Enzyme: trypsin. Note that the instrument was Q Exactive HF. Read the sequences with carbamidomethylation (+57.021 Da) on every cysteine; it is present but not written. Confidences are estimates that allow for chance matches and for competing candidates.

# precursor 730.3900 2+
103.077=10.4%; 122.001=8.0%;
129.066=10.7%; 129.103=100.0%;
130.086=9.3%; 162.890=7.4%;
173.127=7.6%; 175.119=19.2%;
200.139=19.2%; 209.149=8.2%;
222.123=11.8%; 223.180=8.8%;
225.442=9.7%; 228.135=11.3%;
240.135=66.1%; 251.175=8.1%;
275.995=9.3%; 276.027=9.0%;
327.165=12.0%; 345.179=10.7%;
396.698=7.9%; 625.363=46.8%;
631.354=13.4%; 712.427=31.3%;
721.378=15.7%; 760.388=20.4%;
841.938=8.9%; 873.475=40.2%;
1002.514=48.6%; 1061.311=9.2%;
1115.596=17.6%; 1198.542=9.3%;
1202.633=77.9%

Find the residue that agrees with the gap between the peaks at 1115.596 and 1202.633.
Observed 87.037, residue mass 87.032, matched to serine (S).

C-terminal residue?
Arginine [R].

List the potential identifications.
  EKSIEIENLQTR 99%

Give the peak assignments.
1202.633 -> y10; 240.135 -> b2-H2O; 1002.514 -> y8; 873.475 -> y7; 760.388 -> y6; 175.119 -> y1; 200.139 -> NL-CO internal; 1115.596 -> y9; 721.378 -> parent-H2O++; 631.354 -> y5; 327.165 -> b3-H2O; 228.135 -> NL internal; 345.179 -> b3

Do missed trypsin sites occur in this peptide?
Uncut after K2; total 1.

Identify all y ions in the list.
y1, y5, y6, y7, y8, y9 and y10.